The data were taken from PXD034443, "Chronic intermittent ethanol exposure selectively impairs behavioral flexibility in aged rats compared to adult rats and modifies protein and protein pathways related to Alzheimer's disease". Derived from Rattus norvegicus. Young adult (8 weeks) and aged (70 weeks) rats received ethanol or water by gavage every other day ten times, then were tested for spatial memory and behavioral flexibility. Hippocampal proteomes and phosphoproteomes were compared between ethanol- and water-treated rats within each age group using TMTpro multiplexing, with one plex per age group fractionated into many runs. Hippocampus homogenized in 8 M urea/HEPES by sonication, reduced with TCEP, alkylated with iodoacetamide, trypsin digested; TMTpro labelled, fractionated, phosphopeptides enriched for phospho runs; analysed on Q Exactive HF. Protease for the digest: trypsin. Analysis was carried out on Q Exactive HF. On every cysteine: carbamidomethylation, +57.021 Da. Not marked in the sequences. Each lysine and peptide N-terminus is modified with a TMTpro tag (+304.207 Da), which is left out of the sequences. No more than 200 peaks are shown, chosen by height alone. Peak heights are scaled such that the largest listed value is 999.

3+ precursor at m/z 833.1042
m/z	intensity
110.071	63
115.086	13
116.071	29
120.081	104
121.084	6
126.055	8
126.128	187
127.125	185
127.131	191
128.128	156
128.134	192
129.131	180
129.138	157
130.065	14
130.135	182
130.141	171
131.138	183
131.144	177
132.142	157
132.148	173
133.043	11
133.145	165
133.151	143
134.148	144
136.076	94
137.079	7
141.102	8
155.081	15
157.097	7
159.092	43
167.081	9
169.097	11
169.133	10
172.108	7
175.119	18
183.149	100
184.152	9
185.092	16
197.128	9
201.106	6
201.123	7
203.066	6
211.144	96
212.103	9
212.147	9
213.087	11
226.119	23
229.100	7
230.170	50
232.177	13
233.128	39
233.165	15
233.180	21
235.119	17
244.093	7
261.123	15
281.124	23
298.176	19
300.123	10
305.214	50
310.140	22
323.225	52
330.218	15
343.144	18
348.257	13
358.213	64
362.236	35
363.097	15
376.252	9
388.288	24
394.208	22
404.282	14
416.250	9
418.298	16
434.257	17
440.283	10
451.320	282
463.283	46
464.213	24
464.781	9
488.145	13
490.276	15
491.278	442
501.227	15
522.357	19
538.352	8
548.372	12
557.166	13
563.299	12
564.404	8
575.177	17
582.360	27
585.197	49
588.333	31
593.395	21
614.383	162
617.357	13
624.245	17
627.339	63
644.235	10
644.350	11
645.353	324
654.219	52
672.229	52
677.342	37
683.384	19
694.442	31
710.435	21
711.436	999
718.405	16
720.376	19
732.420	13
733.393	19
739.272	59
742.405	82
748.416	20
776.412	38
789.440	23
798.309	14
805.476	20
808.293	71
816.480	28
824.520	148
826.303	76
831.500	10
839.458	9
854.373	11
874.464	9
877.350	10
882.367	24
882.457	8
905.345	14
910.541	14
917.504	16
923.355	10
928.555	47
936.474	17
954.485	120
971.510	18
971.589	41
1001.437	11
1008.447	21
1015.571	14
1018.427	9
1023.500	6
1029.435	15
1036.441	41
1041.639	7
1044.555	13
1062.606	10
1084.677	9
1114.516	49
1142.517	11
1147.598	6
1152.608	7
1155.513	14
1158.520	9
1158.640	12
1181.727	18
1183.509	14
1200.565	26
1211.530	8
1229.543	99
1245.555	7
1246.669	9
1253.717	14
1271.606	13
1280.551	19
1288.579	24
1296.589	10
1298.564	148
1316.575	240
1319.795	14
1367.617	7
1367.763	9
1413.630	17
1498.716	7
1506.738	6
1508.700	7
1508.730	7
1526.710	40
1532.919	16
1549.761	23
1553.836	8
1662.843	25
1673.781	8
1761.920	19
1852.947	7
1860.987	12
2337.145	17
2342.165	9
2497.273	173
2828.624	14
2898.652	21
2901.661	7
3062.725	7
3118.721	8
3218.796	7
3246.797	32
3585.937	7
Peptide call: GEPGPPDCDSPLFLPYK
Reliability: near certain, 99%
Mods: only the fixed ones; Molecular formula: C102[13C]14H175N21[15N]4O33S; Theoretical neutral mass: 2496.2856 Da; Mass error: +2.1 ppm; Intensity explained: 75%; From protein: Ribosome-binding protein 1 (Rrbp1, F1M853); Location: 685-701; Protein's organism: Rattus norvegicus; Measured neutral mass: 2496.291 Da
Peak annotations: 711.44 [y_3], 491.28 [b_2], 645.35 [b_4], 451.32 [y_1], 1316.58 [b_10], 128.13 [tag reporter], 127.13 [tag reporter], 126.13 [tag reporter], 127.13 [tag reporter], 131.14 [tag reporter], 130.14 [tag reporter], 129.13 [tag reporter], 131.14 [tag reporter], 132.15 [tag reporter], 130.14 [tag reporter], 133.15 [tag reporter], 614.38 [y_2], 129.14 [tag reporter], 132.14 [tag reporter], 128.13 [tag reporter], 824.52 [y_4], 1298.56 [b_10-18], 134.15 [tag reporter], 133.15 [tag reporter], 954.49 [b_7], 120.08 [imm F], 183.15 [int(PL-28)], 1229.54 [b_9], 211.14 [int(PL)], 136.08 [imm Y], 742.41 [b_5], 358.21 [int(PLF)], 627.34 [b_4-18], 672.23 [int(PPDCDS)], 305.21 [whole tag], 585.20 [int(PPDCD)], 1114.52 [b_8], 463.28 [a_2], 971.59 [y_5], 1526.71 [b_12], 233.13 [int(PY-28)], 362.24 [b_1], 588.33 [b_3], 464.21 [int(PGPPD)], 1288.58 [a_10], 310.14 [int(PPD)], 298.18 [int(SPL)], 683.38 [y_9-18^2], 1181.73 [y_7], 575.18 [int(PDCDS)], 936.47 [b_7-18], 624.25 [int(PGPPDC)], 1413.63 [b_11], 185.09 [int(SP)], 363.10 [int(CDS)], 155.08 [int(PG)], 261.12 [int(PY)], 617.36 [a_4], 488.15 [int(PDCD)], 213.09 [int(PD)], 133.04 [imm C(cam)], 839.46 [b_6], 167.08 [int(SP-18)], 184.15 [int(PL-28) 13C], 212.15 [int(PL) 13C], 1084.68 [y_6], 1211.53 [b_9-18], 1673.78 [b_13], 1498.72 [a_12], 157.10 [int(SP-28)], 1508.70 [b_12-18], 137.08 [imm Y 13C], 1852.95 [y_13], 121.08 [imm F 13C], 203.07 [int(DS)]